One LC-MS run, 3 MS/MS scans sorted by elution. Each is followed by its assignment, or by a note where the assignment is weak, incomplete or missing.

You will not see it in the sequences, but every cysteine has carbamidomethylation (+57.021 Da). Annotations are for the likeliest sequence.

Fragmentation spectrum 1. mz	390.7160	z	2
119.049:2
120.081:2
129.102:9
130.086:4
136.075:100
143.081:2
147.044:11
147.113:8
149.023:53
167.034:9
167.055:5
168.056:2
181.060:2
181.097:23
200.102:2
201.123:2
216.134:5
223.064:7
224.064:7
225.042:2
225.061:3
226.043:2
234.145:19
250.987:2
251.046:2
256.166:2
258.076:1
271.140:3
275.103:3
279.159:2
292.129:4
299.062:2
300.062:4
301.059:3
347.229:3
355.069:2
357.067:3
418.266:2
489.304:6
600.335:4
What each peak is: 147.113 = y1 | 234.145 = y2 | 347.229 = y3 | 418.266 = y4 | 489.304 = y5 | 292.129 = b2 | 129.102 = y1-H2O | 130.086 = y1-NH3 | 216.134 = y2-H2O | 201.123 = y4-NH3++ | 600.335 = y6-NH3 | 275.103 = b2-NH3 | 143.081 = int(AA) | 200.102 = int(QA) | 256.166 = int(AAL) | 271.140 = int(QAA) | 136.075 = imm(Y)
Putative peptide: YQAALSK - 0.85

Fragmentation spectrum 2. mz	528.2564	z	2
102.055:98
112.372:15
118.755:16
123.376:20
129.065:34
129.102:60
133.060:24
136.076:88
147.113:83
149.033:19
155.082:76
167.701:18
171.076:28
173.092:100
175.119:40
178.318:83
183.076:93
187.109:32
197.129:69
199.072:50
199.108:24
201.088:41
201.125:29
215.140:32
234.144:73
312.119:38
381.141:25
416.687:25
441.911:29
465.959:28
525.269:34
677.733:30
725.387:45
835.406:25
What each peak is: none
Putative peptide: unidentified

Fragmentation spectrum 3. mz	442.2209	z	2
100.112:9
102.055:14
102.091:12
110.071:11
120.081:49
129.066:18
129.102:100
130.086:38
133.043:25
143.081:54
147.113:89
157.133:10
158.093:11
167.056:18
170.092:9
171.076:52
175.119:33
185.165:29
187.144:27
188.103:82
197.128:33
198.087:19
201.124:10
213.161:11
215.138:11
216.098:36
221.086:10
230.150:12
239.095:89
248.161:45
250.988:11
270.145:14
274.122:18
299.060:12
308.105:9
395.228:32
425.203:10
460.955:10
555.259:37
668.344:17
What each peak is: 147.113 = y1 | 248.161 = y2 | 395.228 = y3 | 555.259 = y4 | 668.344 = y5 | 216.098 = b2 | 129.102 = y1-H2O | 130.086 = y1-NH3 | 230.150 = y2-H2O | 198.087 = b2-H2O | 188.103 = a2 | 187.144 = int(TL-CO) | 197.128 = int(TL-H2O) | 215.138 = int(TL) | 274.122 = int(LC) | 308.105 = int(CF) | 120.081 = imm(F) | 133.043 = imm(C(cam))
Putative peptide: NTLCFTK - 0.90

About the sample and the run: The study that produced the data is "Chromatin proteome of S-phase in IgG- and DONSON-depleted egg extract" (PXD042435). Derived from Xenopus laevis. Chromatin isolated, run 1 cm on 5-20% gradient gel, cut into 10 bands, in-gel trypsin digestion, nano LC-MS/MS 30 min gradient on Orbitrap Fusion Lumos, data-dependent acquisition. The sample: material: egg extract replicating chromatin; fraction: band 06. Proteolysis: trypsin. The mass spectrometer was Orbitrap Fusion Lumos.